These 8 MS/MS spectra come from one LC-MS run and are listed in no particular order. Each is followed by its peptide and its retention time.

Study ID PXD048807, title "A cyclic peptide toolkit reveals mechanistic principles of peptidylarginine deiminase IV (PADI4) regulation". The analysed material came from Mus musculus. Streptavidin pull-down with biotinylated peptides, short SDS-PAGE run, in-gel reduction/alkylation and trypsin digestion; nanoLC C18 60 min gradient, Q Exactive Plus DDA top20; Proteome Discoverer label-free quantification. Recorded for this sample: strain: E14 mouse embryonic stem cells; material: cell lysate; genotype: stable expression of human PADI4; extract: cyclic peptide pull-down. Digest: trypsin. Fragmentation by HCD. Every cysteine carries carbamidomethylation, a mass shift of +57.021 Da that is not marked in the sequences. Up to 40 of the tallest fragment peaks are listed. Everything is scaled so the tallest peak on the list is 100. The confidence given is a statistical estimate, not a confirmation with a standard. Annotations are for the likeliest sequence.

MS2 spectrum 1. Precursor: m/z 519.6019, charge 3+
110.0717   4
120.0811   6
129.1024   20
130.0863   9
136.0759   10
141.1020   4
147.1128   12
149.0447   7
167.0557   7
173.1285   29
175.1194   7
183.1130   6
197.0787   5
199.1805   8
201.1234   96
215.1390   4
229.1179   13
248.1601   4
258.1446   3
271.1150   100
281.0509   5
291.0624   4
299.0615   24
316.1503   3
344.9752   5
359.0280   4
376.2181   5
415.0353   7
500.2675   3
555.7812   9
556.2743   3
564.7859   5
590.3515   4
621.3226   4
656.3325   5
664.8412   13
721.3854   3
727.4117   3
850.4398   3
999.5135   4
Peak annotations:
* 110.0717 = imm. H
* 129.1024 = y1-H2O
* 130.0863 = y1-NH3
* 147.1128 = y1
* 201.1234 = a2
* 215.1390 = int TL
* 229.1179 = b2
* 258.1446 = y2-NH3
* 316.1503 = b3
* 376.2181 = y3
* 500.2675 = y9++
* 555.7812 = y10-H2O++
* 556.2743 = y10-NH3++
* 564.7859 = y10++
* 590.3515 = y5
* 621.3226 = y11++
* 656.3325 = y12-NH3++
* 664.8412 = y12++
* 721.3854 = y13++
* 727.4117 = y6
* 999.5135 = y9
Interpretation: DLSLENGTHTLTQK
Confidence: very strong, 99%
RT (min): 41.9

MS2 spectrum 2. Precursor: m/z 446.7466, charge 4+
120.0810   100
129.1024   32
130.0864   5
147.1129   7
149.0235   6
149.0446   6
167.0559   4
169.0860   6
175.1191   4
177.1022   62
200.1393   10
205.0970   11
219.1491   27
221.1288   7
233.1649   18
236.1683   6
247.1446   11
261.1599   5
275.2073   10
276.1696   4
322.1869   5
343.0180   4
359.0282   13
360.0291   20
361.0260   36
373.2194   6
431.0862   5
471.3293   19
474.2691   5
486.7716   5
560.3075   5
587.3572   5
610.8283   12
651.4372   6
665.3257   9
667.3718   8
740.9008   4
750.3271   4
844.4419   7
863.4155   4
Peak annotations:
* 120.0810 = imm. F
* 129.1024 = y1-H2O
* 130.0864 = y1-NH3
* 147.1129 = y1
* 177.1022 = a2
* 205.0970 = b2
* 219.1491 = int FV-CO
* 233.1649 = int FI-CO
* 236.1683 = y4++
* 247.1446 = int FV
* 261.1599 = int FI
* 275.2073 = y2
* 276.1696 = a3
* 471.3293 = y4
* 486.7716 = y8++
* 560.3075 = y9++
* 610.8283 = y10++
* 667.3718 = y11++
* 740.9008 = y12++
* 844.4419 = y7
Interpretation: GFVFITFKEEDPVKK
Confidence: very strong, 99%
RT (min): 54.3

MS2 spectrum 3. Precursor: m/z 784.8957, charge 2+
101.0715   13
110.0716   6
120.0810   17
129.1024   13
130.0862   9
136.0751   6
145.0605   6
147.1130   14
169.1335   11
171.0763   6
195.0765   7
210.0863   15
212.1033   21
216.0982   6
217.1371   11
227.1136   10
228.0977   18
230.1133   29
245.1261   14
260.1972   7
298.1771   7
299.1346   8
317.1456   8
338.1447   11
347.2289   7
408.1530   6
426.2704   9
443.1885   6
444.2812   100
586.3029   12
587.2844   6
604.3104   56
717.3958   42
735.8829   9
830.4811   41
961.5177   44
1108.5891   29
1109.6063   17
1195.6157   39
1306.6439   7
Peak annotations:
* 101.0715 = imm. Q
* 120.0810 = imm. F
* 129.1024 = y1-H2O
* 130.0862 = y1-NH3
* 145.0605 = b2
* 147.1130 = y1
* 212.1033 = int TQ-H2O
* 216.0982 = int QS
* 228.0977 = b3-H2O
* 230.1133 = int TQ
* 260.1972 = y2
* 298.1771 = int PSL
* 299.1346 = int STQ-H2O
* 317.1456 = int STQ
* 347.2289 = y3
* 426.2704 = y4-H2O
* 443.1885 = b5-H2O
* 444.2812 = y4
* 586.3029 = y5-H2O
* 587.2844 = y5-NH3
* 604.3104 = y5
* 717.3958 = y6
* 830.4811 = y7
* 961.5177 = y8
* 1108.5891 = y9
* 1195.6157 = y10
* 1306.6439 = y11-NH3
Interpretation: GSTQSFMLLCPSLK
Confidence: very strong, 99%
RT (min): 58.3

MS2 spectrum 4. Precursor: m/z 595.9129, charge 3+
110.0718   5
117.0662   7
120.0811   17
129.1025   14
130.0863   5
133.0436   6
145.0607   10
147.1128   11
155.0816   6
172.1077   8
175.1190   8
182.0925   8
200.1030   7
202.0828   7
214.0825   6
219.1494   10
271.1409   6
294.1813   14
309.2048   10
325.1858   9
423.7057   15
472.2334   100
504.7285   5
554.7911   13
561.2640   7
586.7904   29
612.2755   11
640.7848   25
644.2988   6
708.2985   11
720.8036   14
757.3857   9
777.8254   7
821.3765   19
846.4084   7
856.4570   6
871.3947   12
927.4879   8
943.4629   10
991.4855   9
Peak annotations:
* 110.0718 = imm. H
* 117.0662 = a2
* 120.0811 = imm. F
* 129.1025 = y1-H2O
* 130.0863 = y1-NH3
* 133.0436 = imm. C(cam)
* 145.0607 = b2
* 147.1128 = y1
* 214.0825 = b3-H2O
* 294.1813 = y2
* 504.7285 = y8++
* 612.2755 = y11++
* 640.7848 = y12++
* 720.8036 = y13++
* 777.8254 = y14++
* 871.3947 = y7
Interpretation: GSSNCGGGTHGYNNEFK
Confidence: very strong, 99%
RT (min): 31.2

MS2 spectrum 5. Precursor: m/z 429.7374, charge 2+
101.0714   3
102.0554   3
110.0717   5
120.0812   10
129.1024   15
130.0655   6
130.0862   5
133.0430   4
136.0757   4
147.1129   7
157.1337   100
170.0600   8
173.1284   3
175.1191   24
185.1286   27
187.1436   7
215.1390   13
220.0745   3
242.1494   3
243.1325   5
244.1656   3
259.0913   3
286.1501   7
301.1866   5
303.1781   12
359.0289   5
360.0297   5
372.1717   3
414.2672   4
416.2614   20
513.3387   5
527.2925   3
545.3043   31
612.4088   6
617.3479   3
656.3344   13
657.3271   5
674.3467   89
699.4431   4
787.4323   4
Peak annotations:
* 101.0714 = imm. Q
* 102.0554 = imm. E
* 157.1337 = a2
* 175.1191 = y1
* 185.1286 = b2
* 215.1390 = int LE-CO
* 242.1494 = int LQ
* 243.1325 = int LE
* 259.0913 = int EE
* 286.1501 = y2-NH3
* 303.1781 = y2
* 416.2614 = y3
* 527.2925 = y4-H2O
* 545.3043 = y4
* 656.3344 = y5-H2O
* 657.3271 = y5-NH3
* 674.3467 = y5
* 787.4323 = y6
Interpretation: ALEELQR
Confidence: very strong, 99%
RT (min): 34.4

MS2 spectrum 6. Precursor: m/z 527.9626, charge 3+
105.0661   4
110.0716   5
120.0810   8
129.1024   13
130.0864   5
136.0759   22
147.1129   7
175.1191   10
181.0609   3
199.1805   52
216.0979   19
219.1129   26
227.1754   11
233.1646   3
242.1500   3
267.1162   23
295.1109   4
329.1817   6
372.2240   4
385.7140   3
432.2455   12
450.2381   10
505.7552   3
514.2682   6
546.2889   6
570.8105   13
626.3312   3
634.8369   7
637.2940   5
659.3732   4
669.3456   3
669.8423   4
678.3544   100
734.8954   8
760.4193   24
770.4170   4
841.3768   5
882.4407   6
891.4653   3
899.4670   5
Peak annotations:
* 175.1191 = y1
* 199.1805 = a2
* 216.0979 = int SQ
* 227.1754 = b2
* 242.1500 = int QI
* 329.1817 = int ISQ
* 450.2381 = y7++
* 505.7552 = y8-NH3++
* 514.2682 = y8++
* 570.8105 = y9++
* 626.3312 = y10-NH3++
* 634.8369 = y10++
* 669.3456 = y11-H2O++
* 669.8423 = y11-NH3++
* 678.3544 = y11++
* 734.8954 = y12++
* 882.4407 = y7-NH3
* 899.4670 = y7
Interpretation: LISQIQPEVNRER
Confidence: very strong, 99%
RT (min): 38.6

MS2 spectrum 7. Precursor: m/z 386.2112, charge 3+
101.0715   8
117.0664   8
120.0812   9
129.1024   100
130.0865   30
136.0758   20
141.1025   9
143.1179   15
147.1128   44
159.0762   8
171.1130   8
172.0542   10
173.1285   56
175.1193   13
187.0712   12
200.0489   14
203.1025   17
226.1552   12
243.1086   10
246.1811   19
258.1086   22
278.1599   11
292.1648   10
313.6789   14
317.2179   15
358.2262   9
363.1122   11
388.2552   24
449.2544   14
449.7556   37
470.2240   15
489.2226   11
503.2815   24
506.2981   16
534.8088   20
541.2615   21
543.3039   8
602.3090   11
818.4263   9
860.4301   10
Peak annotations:
* 129.1024 = y1-H2O
* 130.0865 = y1-NH3
* 141.1025 = a2
* 147.1128 = y1
* 246.1811 = y2
* 258.1086 = int DAA
* 317.2179 = y3
* 388.2552 = y4
* 470.2240 = int PKED
* 503.2815 = y5
* 541.2615 = b5
* 860.4301 = y8
Interpretation: APKEDIDAAVK
Confidence: very strong, 99%
RT (min): 31.2

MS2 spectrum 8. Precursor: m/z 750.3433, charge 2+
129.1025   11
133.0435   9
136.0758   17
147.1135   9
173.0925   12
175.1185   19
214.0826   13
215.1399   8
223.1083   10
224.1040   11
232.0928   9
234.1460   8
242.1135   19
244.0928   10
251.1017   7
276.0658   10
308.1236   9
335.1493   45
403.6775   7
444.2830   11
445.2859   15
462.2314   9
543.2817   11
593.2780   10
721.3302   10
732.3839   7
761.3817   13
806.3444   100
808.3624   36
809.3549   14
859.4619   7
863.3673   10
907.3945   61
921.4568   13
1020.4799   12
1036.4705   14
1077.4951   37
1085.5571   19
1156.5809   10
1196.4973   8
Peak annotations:
* 133.0435 = imm. C(cam)
* 136.0758 = imm. Y
* 173.0925 = b2
* 175.1185 = y1
* 215.1399 = int IT
* 223.1083 = int SY-CO
* 242.1135 = b3-H2O
* 251.1017 = int SY
* 276.0658 = int DC
* 308.1236 = int SYG
* 335.1493 = y2
* 403.6775 = y7++
* 806.3444 = y7
* 907.3945 = y8
* 1020.4799 = y9
* 1077.4951 = y10
Interpretation: ATSYGITPATSDCR
Confidence: very strong, 99%
RT (min): 37.4